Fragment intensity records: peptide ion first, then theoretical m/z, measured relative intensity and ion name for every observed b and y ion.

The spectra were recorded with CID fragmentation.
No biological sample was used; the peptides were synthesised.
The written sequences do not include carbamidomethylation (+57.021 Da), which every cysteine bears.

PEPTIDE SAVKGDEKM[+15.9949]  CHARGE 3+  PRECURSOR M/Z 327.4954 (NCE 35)
147.578 [1] <y2++>;
159.076 [10] <b2>;
166.053 [1] <y1>;
193.624 [1] <b4++>;
212.099 [1] <y3++>;
222.134 [1] <b5++>;
258.145 [1] <b3>;
269.613 [1] <y4++>;
279.648 [1] <b6++>;
294.148 [1] <y2>;
298.123 [3] <y5++>;
344.169 [1] <b7++>;
362.171 [3] <y6++>;
386.240 [1] <b4>;
408.217 [1] <b8++>;
411.705 [100] <y7++>;
423.191 [1] <y3>;
443.261 [1] <b5>;
447.223 [10] <y8++>;
538.218 [1] <y4>;
558.288 [1] <b6>;
595.239 [2] <y5>;
687.331 [1] <b7>;
723.334 [1] <y6>

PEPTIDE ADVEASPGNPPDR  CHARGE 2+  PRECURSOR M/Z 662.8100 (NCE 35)
187.071 [1] <b2>;
286.140 [2] <b3>;
290.146 [1] <y2>;
328.162 [1] <y6++>;
376.688 [1] <y7++>;
387.199 [5] <y3>;
415.182 [7] <b4>;
420.204 [1] <y8++>;
484.251 [100] <y4>;
486.219 [16] <b5>;
520.244 [2] <y10++>;
569.778 [9] <y11++>;
573.251 [42] <b6>;
598.294 [3] <y5>;
627.291 [1] <y12++>;
655.316 [4] <y6>;
670.304 [1] <b7>;
727.326 [2] <b8>;
752.369 [85] <y7>;
839.401 [38] <y8>;
841.369 [67] <b9>;
910.438 [17] <y9>;
938.421 [2] <b10>;
1035.474 [1] <b11>;
1039.480 [5] <y10>;
1138.549 [1] <y11>;
1150.501 [1] <b12>

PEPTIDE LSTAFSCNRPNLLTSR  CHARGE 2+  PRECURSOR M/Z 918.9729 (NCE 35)
262.151 [2] <y2>;
302.171 [4] <b3>;
363.199 [11] <y3>;
373.208 [5] <b4>;
476.283 [8] <y4>;
478.785 [4] <y8++>;
519.245 [3] <b9++>;
520.277 [1] <b5>;
535.807 [7] <y9++>;
589.367 [9] <y5>;
615.822 [7] <y10++>;
624.793 [5] <b11++>;
659.338 [11] <y11++>;
681.335 [8] <b12++>;
703.410 [9] <y6>;
732.872 [12] <y12++>;
737.877 [8] <b13++>;
767.339 [4] <b7>;
768.391 [18] <y13++>;
788.401 [24] <b14++>;
800.462 [100] <y7>;
818.915 [14] <y14++>;
831.917 [8] <b15++>;
862.431 [11] <y15++>;
881.382 [6] <b8>;
956.564 [4] <y8>;
1037.483 [49] <b9>;
1070.607 [3] <y9>;
1134.536 [4] <b10>;
1230.637 [4] <y10>;
1248.579 [9] <b11>;
1317.669 [1] <y11>;
1361.663 [8] <b12>;
1464.738 [1] <y12>;
1474.747 [12] <b13>;
1535.775 [1] <y13>;
1575.795 [3] <b14>;
1636.822 [2] <y14>;
1662.827 [16] <b15>

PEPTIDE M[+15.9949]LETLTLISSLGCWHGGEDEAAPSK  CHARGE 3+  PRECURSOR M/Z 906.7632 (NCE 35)
261.127 [2] <b2>;
331.198 [5] <y3>;
359.174 [1] <y7++>;
390.169 [9] <b3>;
402.235 [1] <y4>;
452.206 [2] <y9++>;
473.272 [6] <y5>;
480.717 [1] <y10++>;
491.217 [3] <b4>;
549.247 [3] <y11++>;
602.314 [4] <y6>;
604.301 [7] <b5>;
642.286 [2] <y12++>;
705.349 [6] <b6>;
717.341 [3] <y7>;
722.302 [17] <y13++>;
750.812 [38] <y14++>;
807.354 [15] <y15++>;
818.433 [9] <b7>;
846.384 [1] <y8>;
850.870 [25] <y16++>;
879.931 [9] <b15++>;
894.386 [72] <y17++>;
931.517 [7] <b8>;
950.928 [68] <y18++>;
960.427 [7] <y10>;
1001.474 [2] <b18++>;
1007.470 [38] <y19++>;
1018.549 [6] <b9>;
1057.994 [100] <y20++>;
1058.988 [24] <b19++>;
1097.486 [4] <y11>;
1105.581 [6] <b10>;
1114.536 [31] <y21++>;
1123.509 [2] <b20++>;
1159.027 [4] <b21++>;
1165.060 [74] <y22++>;
1194.546 [8] <b22++>;
1218.665 [2] <b11>;
1229.581 [78] <y23++>;
1243.072 [1] <b23++>;
1275.687 [5] <b12>;
1283.565 [3] <y12>;
1286.123 [2] <y24++>;
1286.588 [4] <b24++>;
1435.717 [1] <b13>;
1443.596 [1] <y13>;
1500.617 [1] <y14>;
1613.701 [1] <y15>;
1621.796 [1] <b14>;
1787.765 [1] <y17>

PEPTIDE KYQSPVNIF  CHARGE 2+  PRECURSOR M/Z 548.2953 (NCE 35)
166.086 [9] <y1>;
254.132 [1] <b4++>;
279.170 [7] <y2>;
292.166 [1] <b2>;
352.192 [1] <b6++>;
393.213 [4] <y3>;
409.214 [8] <b7++>;
420.224 [14] <b3>;
465.756 [100] <b8++>;
492.282 [1] <y4>;
507.256 [11] <b4>;
589.334 [10] <y5>;
604.309 [1] <b5>;
676.366 [14] <y6>;
703.377 [10] <b6>;
804.425 [1] <y7>;
817.420 [24] <b7>;
930.504 [38] <b8>;
967.488 [1] <y8>

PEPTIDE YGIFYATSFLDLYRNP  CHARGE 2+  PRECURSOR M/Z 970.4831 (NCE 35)
386.215 [17] <y3>;
549.278 [16] <y4>;
613.314 [10] <y10++>;
662.362 [23] <y5>;
715.345 [12] <b6>;
730.364 [9] <y12++>;
777.389 [77] <y6>;
816.393 [17] <b7>;
855.930 [74] <b14++>;
860.441 [22] <y14++>;
888.951 [17] <y15++>;
890.473 [40] <y7>;
912.951 [100] <b15++>;
1037.542 [19] <y8>;
1124.573 [17] <y9>;
1225.621 [12] <y10>;
1296.658 [11] <y11>;
1391.688 [5] <b12>;
1554.751 [14] <b13>;
1606.790 [13] <y13>;
1710.853 [26] <b14>

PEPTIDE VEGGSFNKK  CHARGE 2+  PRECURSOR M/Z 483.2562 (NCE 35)
147.113 [7] <y1>;
229.118 [22] <b2>;
268.663 [3] <y4++>;
275.208 [4] <y2>;
286.140 [3] <b3>;
312.179 [4] <y5++>;
340.690 [9] <y6++>;
343.161 [2] <b4>;
369.201 [84] <y7++>;
389.251 [15] <y3>;
410.203 [10] <b8++>;
430.193 [14] <b5>;
433.722 [54] <y8++>;
536.319 [5] <y4>;
577.262 [16] <b6>;
623.351 [5] <y5>;
680.373 [8] <y6>;
691.305 [4] <b7>;
737.394 [100] <y7>;
819.400 [11] <b8>;
866.437 [6] <y8>

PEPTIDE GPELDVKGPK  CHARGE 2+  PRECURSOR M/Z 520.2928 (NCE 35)
147.113 [1] <y1>;
155.081 [10] <b2>;
244.166 [7] <y2>;
264.679 [2] <y5++>;
284.124 [43] <b3>;
301.187 [51] <y3>;
322.192 [1] <y6++>;
370.203 [2] <b7++>;
378.734 [5] <y7++>;
397.208 [12] <b4>;
429.282 [14] <y4>;
443.256 [10] <y8++>;
447.240 [1] <b9++>;
491.782 [27] <y9++>;
512.235 [30] <b5>;
528.350 [36] <y5>;
611.304 [25] <b6>;
643.377 [100] <y6>;
739.398 [14] <b7>;
756.461 [96] <y7>;
796.420 [8] <b8>;
885.504 [40] <y8>;
893.473 [2] <b9>;
982.557 [1] <y9>

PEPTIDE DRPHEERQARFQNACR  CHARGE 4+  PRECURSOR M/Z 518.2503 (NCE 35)
168.078 [1] <y2++>;
169.421 [1] <b4+++>;
175.119 [3] <y1>;
185.098 [1] <b3++>;
253.627 [2] <b4++>;
255.449 [8] <b6+++>;
260.618 [1] <y4++>;
272.135 [5] <b2>;
317.824 [2] <y7+++>;
318.148 [2] <b5++>;
335.150 [3] <y2>;
350.169 [1] <b8+++>;
369.188 [1] <b3>;
373.848 [3] <b9+++>;
382.670 [1] <b6++>;
384.189 [1] <y9+++>;
398.182 [1] <y6++>;
406.187 [5] <y3>;
425.882 [6] <b10+++>;
436.223 [35] <y10+++>;
460.720 [8] <b7++>;
474.904 [10] <b11+++>;
476.233 [6] <y7++>;
506.247 [23] <b4>;
511.751 [11] <y8++>;
517.591 [1] <b12+++>;
520.230 [2] <y4>;
522.251 [2] <y12+++>;
555.605 [6] <b13+++>;
560.268 [4] <b9++>;
575.780 [17] <y9++>;
579.284 [8] <b14+++>;
600.289 [100] <y14+++>;
632.627 [19] <b15+++>;
635.290 [43] <b5>;
648.288 [2] <y5>;
652.322 [1] <y15+++>;
653.831 [1] <y10++>;
711.853 [3] <b11++>;
718.352 [1] <y11++>;
764.332 [3] <b6>;
775.882 [1] <b12++>;
782.874 [1] <y12++>;
795.357 [2] <y6>;
832.904 [1] <b13++>;
851.403 [1] <y13++>;
868.422 [1] <b14++>;
948.438 [1] <b15++>

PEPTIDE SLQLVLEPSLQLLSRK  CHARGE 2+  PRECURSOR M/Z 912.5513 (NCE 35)
303.214 [1] <y2>;
329.182 [6] <b3>;
390.246 [2] <y3>;
442.266 [9] <b4>;
472.798 [1] <y8++>;
503.330 [3] <y4>;
521.324 [2] <y9++>;
541.334 [10] <b5>;
585.846 [1] <y10++>;
616.414 [3] <y5>;
642.388 [3] <y11++>;
654.419 [7] <b6>;
691.922 [5] <y12++>;
744.473 [3] <y6>;
748.464 [9] <y13++>;
783.461 [9] <b7>;
812.493 [8] <y14++>;
839.499 [1] <b15++>;
857.557 [2] <y7>;
880.514 [2] <b8>;
944.589 [2] <y8>;
967.546 [1] <b9>;
1041.641 [100] <y9>;
1080.630 [1] <b10>;
1170.684 [39] <y10>;
1208.688 [1] <b11>;
1283.768 [51] <y11>;
1321.773 [1] <b12>;
1382.837 [13] <y12>;
1434.857 [1] <b13>;
1495.921 [4] <y13>;
1521.889 [1] <b14>;
1623.979 [1] <y14>;
1677.990 [1] <b15>;
1737.063 [1] <y15>

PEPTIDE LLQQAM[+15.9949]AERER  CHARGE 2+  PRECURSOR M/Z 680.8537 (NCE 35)
227.175 [6] <b2>;
304.162 [20] <y2>;
330.675 [3] <y5++>;
355.234 [24] <b3>;
404.193 [3] <y6++>;
460.263 [96] <y3>;
483.293 [16] <b4>;
503.740 [15] <y8++>;
529.277 [30] <b9++>;
554.330 [53] <b5>;
567.770 [36] <y9++>;
589.305 [14] <y4>;
593.798 [21] <b10++>;
624.312 [34] <y10++>;
660.342 [34] <y5>;
701.365 [14] <b6>;
772.402 [9] <b7>;
807.378 [17] <y6>;
901.445 [26] <b8>;
1006.473 [6] <y8>;
1057.546 [27] <b9>;
1134.532 [5] <y9>;
1186.589 [100] <b10>

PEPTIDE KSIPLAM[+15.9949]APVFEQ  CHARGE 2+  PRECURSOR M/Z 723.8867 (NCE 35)
216.134 [1] <b2>;
276.119 [9] <y2>;
305.700 [1] <b6++>;
329.218 [26] <b3>;
379.217 [1] <b7++>;
423.187 [26] <y3>;
426.271 [2] <b4>;
463.262 [1] <b9++>;
512.797 [1] <b10++>;
522.256 [2] <y4>;
539.355 [19] <b5>;
586.331 [6] <b11++>;
610.392 [18] <b6>;
619.309 [58] <y5>;
650.852 [46] <b12++>;
690.346 [47] <y6>;
757.428 [39] <b7>;
828.465 [58] <b8>;
837.381 [16] <y7>;
908.418 [26] <y8>;
925.518 [2] <b9>;
1021.502 [3] <y9>;
1024.586 [76] <b10>;
1118.555 [100] <y10>;
1171.654 [57] <b11>;
1231.639 [3] <y11>;
1300.697 [56] <b12>;
1318.671 [1] <y12>

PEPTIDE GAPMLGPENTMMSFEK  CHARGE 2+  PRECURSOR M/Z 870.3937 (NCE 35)
276.155 [1] <y2>;
357.159 [5] <b4>;
423.224 [3] <y3>;
470.243 [27] <b5>;
510.256 [8] <y4>;
527.265 [23] <b6>;
558.739 [1] <y9++>;
607.265 [1] <y10++>;
624.317 [1] <b7>;
635.776 [1] <y11++>;
641.296 [6] <y5>;
692.318 [11] <y12++>;
753.360 [2] <b8>;
772.337 [4] <y6>;
841.883 [1] <y15++>;
873.384 [1] <y7>;
968.451 [1] <b10>;
987.427 [4] <y8>;
1099.491 [3] <b11>;
1116.470 [1] <y9>;
1213.523 [61] <y10>;
1230.532 [6] <b12>;
1270.544 [100] <y11>;
1317.564 [2] <b13>;
1383.628 [14] <y12>;
1464.632 [2] <b14>;
1514.669 [1] <y13>;
1593.675 [3] <b15>;
1611.722 [1] <y14>